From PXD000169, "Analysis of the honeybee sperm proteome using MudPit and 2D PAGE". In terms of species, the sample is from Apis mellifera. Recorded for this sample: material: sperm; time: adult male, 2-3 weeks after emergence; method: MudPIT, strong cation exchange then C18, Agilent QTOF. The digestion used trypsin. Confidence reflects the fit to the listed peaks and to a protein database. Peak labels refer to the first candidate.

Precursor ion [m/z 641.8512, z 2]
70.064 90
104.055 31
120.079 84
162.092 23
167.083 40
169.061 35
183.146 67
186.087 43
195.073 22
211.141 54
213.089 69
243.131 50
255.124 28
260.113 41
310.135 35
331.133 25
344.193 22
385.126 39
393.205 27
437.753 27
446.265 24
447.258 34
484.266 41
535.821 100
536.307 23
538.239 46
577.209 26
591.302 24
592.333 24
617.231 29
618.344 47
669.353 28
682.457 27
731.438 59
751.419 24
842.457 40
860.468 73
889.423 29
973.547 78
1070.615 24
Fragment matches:
535.821 y10 2+
70.064 Imm-P
973.547 y9
860.468 y8
213.089 b2
731.438 y7
618.344 y6
842.457 y8-H2O
310.135 b3
446.265 y4
1070.615 y10
195.073 b2-H2O
Assignment: PDPLELATGLEK (prob. 99%)
Modifications: none
Theoretical neutral mass: 1281.6816 Da
Matched intensity: 40%
Bonds covered: 6 of 11
Source protein: Cytochrome c oxidase subunit 5B, mitochondrial (552610, A0A7M7R8Y5)
Specificity: one end was not made by the enzyme